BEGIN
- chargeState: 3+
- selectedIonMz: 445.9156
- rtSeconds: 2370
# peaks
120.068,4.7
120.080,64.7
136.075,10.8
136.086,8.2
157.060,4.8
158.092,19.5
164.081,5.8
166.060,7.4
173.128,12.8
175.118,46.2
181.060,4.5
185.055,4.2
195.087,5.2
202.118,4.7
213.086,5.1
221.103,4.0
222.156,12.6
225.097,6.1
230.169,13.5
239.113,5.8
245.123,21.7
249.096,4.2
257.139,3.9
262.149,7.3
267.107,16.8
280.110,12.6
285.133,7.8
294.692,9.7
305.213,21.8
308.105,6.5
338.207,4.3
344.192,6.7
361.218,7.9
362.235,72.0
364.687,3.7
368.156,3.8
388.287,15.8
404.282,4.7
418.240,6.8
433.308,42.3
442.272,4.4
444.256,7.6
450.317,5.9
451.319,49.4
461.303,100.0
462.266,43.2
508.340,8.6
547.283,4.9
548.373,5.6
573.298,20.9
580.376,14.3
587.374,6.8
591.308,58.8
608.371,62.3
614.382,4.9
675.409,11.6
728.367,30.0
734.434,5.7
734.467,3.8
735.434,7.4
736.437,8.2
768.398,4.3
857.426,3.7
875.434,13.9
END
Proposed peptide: [+304.2071]-GVFHQ[+0.9840]TVSR
Chance of being right: 0.99
Formula: C53[13C]7H95N15[15N]2O17 | Theoretical neutral mass: 1334.7267 Da | Precursor mass error: -1.3 ppm | Cleavages seen: 8 of 8 | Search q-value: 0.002
Assigned peaks: 461.30 [b(2)], 362.24 [b(1)], 120.08 [F immonium], 608.37 [b(3)], 591.31 [y(5)], 175.12 [y(1)], 462.27 [y(4)], 433.31 [a(2)], 728.37 [y(6)], 305.21 [tag ion], 245.12 [y(2)-NH3], 573.30 [y(5)-H2O], 158.09 [y(1)-NH3], 267.11 [int(HQ[+0.9840])], 580.38 [a(3)], 875.43 [y(7)], 361.22 [y(3)], 285.13 [int(FH)], 444.26 [y(4)-H2O], 262.15 [y(2)], 344.19 [y(3)-NH3], 239.11 [int(HQ[+0.9840]-CO)], 257.14 [int(FH-CO)], 368.16 [int(HQ[+0.9840]T)], 364.69 [y(6)++], 857.43 [y(7)-H2O]

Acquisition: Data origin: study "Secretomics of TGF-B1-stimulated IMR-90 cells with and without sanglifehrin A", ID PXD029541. The sample is from Homo sapiens. The study asks whether the natural product sanglifehrin A, which targets the collagen chaperone cyclophilin B, reduces collagen secretion by activated myofibroblasts. The secreted proteins of TGF-beta1-stimulated IMR-90 lung fibroblasts, with and without sanglifehrin A, were profiled by TMT-labelled quantitative proteomics. Each run holds a fraction of one multiplexed pool. Digestion enzyme: trypsin.